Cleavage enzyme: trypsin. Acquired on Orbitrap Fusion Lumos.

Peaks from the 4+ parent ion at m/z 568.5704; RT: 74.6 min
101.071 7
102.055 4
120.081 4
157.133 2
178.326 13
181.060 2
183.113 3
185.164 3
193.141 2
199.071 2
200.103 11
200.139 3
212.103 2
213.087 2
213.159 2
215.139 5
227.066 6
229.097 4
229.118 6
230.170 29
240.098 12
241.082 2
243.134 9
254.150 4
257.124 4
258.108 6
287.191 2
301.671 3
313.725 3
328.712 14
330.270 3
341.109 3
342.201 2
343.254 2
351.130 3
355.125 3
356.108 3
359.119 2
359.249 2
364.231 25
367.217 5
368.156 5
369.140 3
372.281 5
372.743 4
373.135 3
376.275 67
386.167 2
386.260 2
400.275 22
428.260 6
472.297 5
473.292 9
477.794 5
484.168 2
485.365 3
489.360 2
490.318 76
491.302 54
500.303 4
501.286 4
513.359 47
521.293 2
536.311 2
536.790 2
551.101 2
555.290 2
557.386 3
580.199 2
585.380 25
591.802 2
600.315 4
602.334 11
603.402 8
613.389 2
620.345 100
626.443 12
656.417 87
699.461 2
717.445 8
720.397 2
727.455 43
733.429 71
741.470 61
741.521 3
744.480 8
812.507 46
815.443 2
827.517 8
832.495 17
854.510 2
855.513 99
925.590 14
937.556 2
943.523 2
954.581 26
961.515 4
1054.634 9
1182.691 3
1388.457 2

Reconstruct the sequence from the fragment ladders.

Precursor: m/z 568.5704; charge: 4+; neutral mass: 2270.252 Da.

y ions, from the C-terminus, starting at water plus a proton (19.018):
y1 376.275: +357.257 = K(+229.16)
y2 490.318: +114.043 = N
y3 603.402: +113.084 = L/I
y4 717.445: +114.043 = N
y6 961.515: +244.070 = a gap that fits D + E, or M(+15.99) + P (order open)
Last y -> MH+ (whole peptide): 1309.74 = a gap (residues unknown)

Start at 1.007 (a proton) and follow the b series from the N-terminus:
b1 287.191: +286.184 = G with the terminal +229.16
b2 400.275: +113.084 = L/I
b3 513.359: +113.084 = L/I
b4 626.443: +113.084 = L/I
b5 741.470: +115.027 = D
b6 812.507: +71.037 = A
b7 925.590: +113.083 = L/I
b8 1054.634: +129.044 = E
b9 1182.691: +128.057 = Q

Joining the ladders at b 1182.691 and y 961.515: 128.06 = Q

From these steps alone: (tmt)-GLLLDALEQQ<gap 244.070>NLNK(tmt). Each L may be isoleucine.

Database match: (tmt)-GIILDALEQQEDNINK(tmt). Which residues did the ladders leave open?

244.070 = ED (calculated 244.070)
The peptide's calculated mass is 2270.252 Da.

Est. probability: 0.99
Ion assignments: 101.07 imm Q; 102.06 imm E; 230.17 tag ion; 287.19 b1; 341.11 EDN-H2O internal; 342.20 ILD internal; 355.13 QED-H2O internal; 359.12 EDN internal; 359.25 y1-NH3; 368.16 EQQ-H2O internal; 372.28 a2; 373.14 QED internal; 376.28 y1; 386.17 EQQ internal; 400.28 b2; 473.29 y2-NH3; 485.37 a3; 490.32 y2; 513.36 b3; 600.32 y8-H2O++; 603.40 y3; 626.44 b4; 717.45 y4; 741.47 b5; 812.51 b6; 815.44 y5-NH3; 925.59 b7; 961.52 y6; 1054.63 b8; 1182.69 b9